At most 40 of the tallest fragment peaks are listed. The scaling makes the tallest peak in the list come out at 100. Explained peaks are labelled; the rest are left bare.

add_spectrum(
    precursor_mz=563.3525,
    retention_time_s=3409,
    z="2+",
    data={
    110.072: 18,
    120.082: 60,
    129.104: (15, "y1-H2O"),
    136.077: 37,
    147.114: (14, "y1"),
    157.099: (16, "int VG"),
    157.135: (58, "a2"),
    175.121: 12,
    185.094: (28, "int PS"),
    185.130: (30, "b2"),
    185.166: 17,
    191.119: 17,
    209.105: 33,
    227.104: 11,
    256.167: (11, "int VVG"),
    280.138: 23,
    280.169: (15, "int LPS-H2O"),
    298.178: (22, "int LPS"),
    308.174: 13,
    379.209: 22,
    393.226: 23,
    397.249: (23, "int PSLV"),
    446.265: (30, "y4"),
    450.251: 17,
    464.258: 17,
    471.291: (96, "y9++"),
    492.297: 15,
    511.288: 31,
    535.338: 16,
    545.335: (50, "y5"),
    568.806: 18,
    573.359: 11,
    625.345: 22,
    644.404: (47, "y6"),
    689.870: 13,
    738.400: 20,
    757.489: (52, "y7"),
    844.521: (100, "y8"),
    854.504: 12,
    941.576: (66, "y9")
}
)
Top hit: ALPSLVVGIEK (0.99)
Modified residues: none; Mass error: +8.8 ppm; Share of listed intensity explained: 58%

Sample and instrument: Digestion protease: trypsin. The measurements used Orbitrap Fusion Lumos as the mass spectrometer and HCD for fragmentation.